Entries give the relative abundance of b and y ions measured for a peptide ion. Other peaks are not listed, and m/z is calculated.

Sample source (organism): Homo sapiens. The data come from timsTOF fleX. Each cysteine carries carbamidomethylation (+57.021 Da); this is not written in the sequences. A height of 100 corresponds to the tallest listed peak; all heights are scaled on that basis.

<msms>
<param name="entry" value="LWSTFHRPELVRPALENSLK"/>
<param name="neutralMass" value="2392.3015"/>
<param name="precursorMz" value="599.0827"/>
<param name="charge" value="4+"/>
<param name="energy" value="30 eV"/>
<masses>260.197 461.272 464.743 563.833 620.375 703.398 733.422 774.436 811.473 871.488 1067.563</masses>
<heights>85 58 96 13 83 85 75 67 96 100 13</heights>
<annotation>"y2" "y4" "b7^2" "y10^2" "y11^2" "y6" "y13^2" "y7" "y14^2" "y8" "b18^2"</annotation>
</msms>

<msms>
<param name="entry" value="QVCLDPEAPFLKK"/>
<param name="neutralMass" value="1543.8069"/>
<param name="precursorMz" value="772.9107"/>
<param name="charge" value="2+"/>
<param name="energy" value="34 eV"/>
<masses>228.134 388.165 501.249 616.276 632.413 929.545 1044.572 1317.687</masses>
<heights>12 100 54 14 25 32 75 68</heights>
<annotation>"b2" "b3" "b4" "b5" "y5" "y8" "y9" "y11"</annotation>
</msms>

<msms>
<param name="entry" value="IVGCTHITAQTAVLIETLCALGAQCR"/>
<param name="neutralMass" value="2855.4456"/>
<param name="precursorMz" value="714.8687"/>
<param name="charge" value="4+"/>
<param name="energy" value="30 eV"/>
<masses>335.150 463.208 477.247 591.267 676.853 704.351 733.395 775.388 789.937 854.459 935.419 953.487 961.524 1041.540 1048.503 1081.546 1253.631</masses>
<heights>28 38 45 46 35 43 100 23 38 43 8 17 15 36 7 17 21</heights>
<annotation>"y2" "y3" "b9^2" "y5" "b13^2" "y6" "b14^2" "y7" "b15^2" "b16^2" "y8" "b9" "b18^2" "b19^2" "y9" "b10" "b12"</annotation>
</msms>

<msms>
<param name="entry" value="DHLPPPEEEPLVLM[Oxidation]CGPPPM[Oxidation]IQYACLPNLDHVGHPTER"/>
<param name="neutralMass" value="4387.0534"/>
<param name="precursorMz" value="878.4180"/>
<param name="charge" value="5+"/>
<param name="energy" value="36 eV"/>
<masses>366.177 560.283 627.804 657.336 677.338 686.342 733.880 807.398 858.418 887.413 939.949 1003.979 1044.463 1135.021</masses>
<heights>54 23 91 60 66 82 60 68 68 48 71 64 54 100</heights>
<annotation>"b3" "b5" "b11^2" "b6" "b12^2" "y12^2" "b13^2" "b14^2" "y15^2" "b15^2" "y16^2" "y17^2" "b9" "b20^2"</annotation>
</msms>

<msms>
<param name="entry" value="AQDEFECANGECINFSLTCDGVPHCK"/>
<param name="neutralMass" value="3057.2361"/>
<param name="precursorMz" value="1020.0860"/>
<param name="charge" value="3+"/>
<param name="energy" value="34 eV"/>
<masses>541.255 593.771 720.284 767.842 880.314 951.351 997.432 1169.987 1234.509 1251.458 1372.564</masses>
<heights>54 72 57 46 65 32 29 100 32 49 43</heights>
<annotation>"y4" "y10^2" "b6" "y13^2" "b7" "b8" "y17^2" "y20^2" "y21^2" "b11" "y23^2"</annotation>
</msms>

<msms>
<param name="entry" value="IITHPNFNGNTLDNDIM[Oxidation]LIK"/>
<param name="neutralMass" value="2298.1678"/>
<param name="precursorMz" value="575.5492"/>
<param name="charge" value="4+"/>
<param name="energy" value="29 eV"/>
<masses>562.335 823.446 862.470 977.497 994.510</masses>
<heights>53 64 40 67 100</heights>
<annotation>"b5" "b7" "y7" "y8" "b9"</annotation>
</msms>

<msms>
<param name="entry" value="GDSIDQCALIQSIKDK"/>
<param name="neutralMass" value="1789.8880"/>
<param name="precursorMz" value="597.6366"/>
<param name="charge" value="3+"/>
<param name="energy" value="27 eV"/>
<masses>262.140 488.199 503.319 588.326 590.351 616.257 652.356 709.869 718.409 766.411 809.927 831.493 847.325 944.578 960.409 1015.615 1175.645</masses>
<heights>36 28 23 64 38 26 64 100 14 35 88 23 14 5 13 11 24</heights>
<annotation>"y2" "b5" "y4" "y10^2" "y5" "b6" "y11^2" "y12^2" "y6" "y13^2" "y14^2" "y7" "b8" "y8" "b9" "y9" "y10"</annotation>
</msms>

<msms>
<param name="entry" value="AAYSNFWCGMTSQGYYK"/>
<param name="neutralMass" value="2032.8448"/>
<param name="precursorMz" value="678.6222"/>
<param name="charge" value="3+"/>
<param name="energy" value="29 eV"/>
<masses>507.220 530.261 597.750 658.320 745.352 846.399 946.393 1000.398 1034.461 1057.420 1188.460 1194.492 1380.571</masses>
<heights>80 52 75 34 48 43 95 59 16 100 56 31 38</heights>
<annotation>"b5" "y4" "y10^2" "y5" "y6" "y7" "y15^2" "b8" "y9" "b9" "b10" "y10" "y11"</annotation>
</msms>